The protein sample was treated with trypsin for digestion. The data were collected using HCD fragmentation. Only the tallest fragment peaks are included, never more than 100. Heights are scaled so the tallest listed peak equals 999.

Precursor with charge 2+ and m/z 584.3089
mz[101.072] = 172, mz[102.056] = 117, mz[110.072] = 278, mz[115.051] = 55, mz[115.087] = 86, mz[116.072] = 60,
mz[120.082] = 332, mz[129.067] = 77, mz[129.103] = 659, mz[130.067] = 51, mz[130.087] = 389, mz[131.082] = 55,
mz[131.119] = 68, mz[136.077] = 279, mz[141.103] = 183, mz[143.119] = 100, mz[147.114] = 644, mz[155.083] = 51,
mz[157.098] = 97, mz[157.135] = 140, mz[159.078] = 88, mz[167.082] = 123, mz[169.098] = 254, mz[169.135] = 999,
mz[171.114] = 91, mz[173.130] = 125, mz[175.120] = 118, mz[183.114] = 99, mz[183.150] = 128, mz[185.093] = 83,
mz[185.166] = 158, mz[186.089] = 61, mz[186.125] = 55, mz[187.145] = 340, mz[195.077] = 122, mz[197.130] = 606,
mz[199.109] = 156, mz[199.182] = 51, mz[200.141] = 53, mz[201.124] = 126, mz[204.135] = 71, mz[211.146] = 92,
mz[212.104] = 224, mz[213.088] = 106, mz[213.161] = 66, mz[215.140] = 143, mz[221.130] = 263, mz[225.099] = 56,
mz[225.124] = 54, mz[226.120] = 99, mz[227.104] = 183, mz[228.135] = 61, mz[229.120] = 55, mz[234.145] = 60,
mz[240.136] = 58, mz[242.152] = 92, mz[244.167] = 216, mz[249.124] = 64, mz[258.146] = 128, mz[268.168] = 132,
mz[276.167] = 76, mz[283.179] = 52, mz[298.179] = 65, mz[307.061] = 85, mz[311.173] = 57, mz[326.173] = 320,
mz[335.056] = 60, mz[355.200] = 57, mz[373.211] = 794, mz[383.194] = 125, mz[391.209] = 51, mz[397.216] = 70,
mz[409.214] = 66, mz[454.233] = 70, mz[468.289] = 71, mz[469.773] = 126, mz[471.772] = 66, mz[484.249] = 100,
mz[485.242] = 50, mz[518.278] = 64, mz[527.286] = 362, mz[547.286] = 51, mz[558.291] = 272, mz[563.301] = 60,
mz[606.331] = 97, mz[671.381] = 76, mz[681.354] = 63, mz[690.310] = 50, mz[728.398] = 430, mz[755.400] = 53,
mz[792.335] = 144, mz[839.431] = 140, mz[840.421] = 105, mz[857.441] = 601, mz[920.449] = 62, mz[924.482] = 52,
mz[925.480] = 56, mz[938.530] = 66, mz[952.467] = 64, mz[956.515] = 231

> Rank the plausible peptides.
[Carbamyl]-APVEGIGQPEK
Assignment confidence: firm, 99%
Close rivals: none close

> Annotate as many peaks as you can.
imm(Q) = 101.072; imm(E) = 102.056; b_1 = 115.051; y_1-H2O = 129.103; y_1-NH3 = 130.087; y_1 = 147.114; b_2 = 212.104; int. GIG = 228.135; y_2-H2O = 258.146; a_3 = 283.179; b_3 = 311.173; int. PVE = 326.173; y_3-H2O = 355.200; y_3 = 373.211; int. PVEG = 383.194; y_4-NH3 = 484.249; y_10-H2O++ = 518.278; y_10++ = 527.286; y_5 = 558.291; y_6 = 671.381; y_7 = 728.398; y_8-H2O = 839.431; y_8-NH3 = 840.421; y_8 = 857.441; y_9 = 956.515